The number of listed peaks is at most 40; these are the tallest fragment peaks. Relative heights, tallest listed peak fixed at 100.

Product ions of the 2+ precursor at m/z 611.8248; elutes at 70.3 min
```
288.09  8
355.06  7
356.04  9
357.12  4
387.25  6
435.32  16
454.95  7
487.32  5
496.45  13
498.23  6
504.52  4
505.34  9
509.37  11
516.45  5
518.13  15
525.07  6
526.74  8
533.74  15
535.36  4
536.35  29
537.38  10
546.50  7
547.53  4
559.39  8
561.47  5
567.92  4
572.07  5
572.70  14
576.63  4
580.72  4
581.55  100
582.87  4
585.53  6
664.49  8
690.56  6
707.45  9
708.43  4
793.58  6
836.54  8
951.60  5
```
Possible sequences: {"LGTDEK[Carbamyl]TFIR": "85%", "[Carbamyl]-LGTDEKTFIR": "5%"}
The peaks do not settle the modification site.
Monoisotopic mass: 1221.6354 Da
Precursor mass error: -0.2 ppm
Bond coverage: 7 of 9
Precursor neutral mass: 1221.635 Da
Matched peaks under the best match: 288.09 (y(2)), 387.25 (b(4)), 435.32 (y(3)), 498.23 (b(5)-18), 526.74 (y(8)^2), 536.35 (y(4)), 537.38 (y(4) 13C), 707.45 (y(5)), 708.43 (y(5) 13C), 836.54 (y(6)), 951.60 (y(7))

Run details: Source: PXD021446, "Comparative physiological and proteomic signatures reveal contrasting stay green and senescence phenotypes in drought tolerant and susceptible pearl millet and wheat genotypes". Organisms in this study: Triticum aestivum and [Pennisetum] glaucum subsp. monodii. Comparative physiological and proteomic study of drought stress responses in drought-tolerant and susceptible genotypes of pearl millet (843-22B, ICTP8203) and wheat (White Fife, TRI 5630). Roots, leaves and seeds were collected from well-watered control and drought-stressed plants with four biological replicates per condition to define stay-green and senescence proteome signatures. Conditions of this sample: extract: total protein, SDS-PAGE pre-fractionated, in-gel tryptic digest. The protein sample was treated with trypsin for digestion. The instrument in this experiment was LTQ Orbitrap Elite; ions were fragmented by CID. Fragments were measured at unit resolution, so match them within 0.5 m/z.